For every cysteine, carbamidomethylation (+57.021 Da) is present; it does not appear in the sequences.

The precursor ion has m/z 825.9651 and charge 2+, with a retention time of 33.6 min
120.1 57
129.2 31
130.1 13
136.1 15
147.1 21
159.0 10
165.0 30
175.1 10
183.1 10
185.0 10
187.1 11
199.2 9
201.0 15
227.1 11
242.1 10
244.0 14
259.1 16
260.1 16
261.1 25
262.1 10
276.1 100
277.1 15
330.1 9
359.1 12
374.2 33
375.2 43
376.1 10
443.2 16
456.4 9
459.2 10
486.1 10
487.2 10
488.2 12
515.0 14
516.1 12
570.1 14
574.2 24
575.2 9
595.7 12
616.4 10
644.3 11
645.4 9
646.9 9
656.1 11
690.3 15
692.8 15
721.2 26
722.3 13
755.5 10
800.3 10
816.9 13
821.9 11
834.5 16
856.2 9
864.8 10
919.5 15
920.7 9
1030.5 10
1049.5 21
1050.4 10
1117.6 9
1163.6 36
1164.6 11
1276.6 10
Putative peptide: FQVLNSQIFSILNK
Confidence in the match: 99%
Molecular formula: C77H123N19O21 | Error: +0.9 ppm | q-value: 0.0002 | Precursor neutral mass: 1649.916 Da
Peaks accounted for:
* 129.2 = y1-18
* 147.1 = y1
* 244.0 = y2-17
* 259.1 = b2-17
* 261.1 = y2
* 276.1 = b2
* 374.2 = y3
* 375.2 = b3
* 376.1 = b3 13C
* 487.2 = y4
* 488.2 = b4
* 574.2 = y5 or a5
* 721.2 = y6
* 722.3 = y6 13C
* 800.3 = b7-17
* 816.9 = precursor-18^2
* 834.5 = y7
* 1049.5 = y9
* 1050.4 = y9 13C
* 1163.6 = y10
* 1276.6 = y11

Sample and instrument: Organisms in this study: Drosophila melanogaster and Homo sapiens. Digestion enzyme: trypsin. MS instrument: Orbitrap Fusion. Fragment tolerance: 0.5 m/z.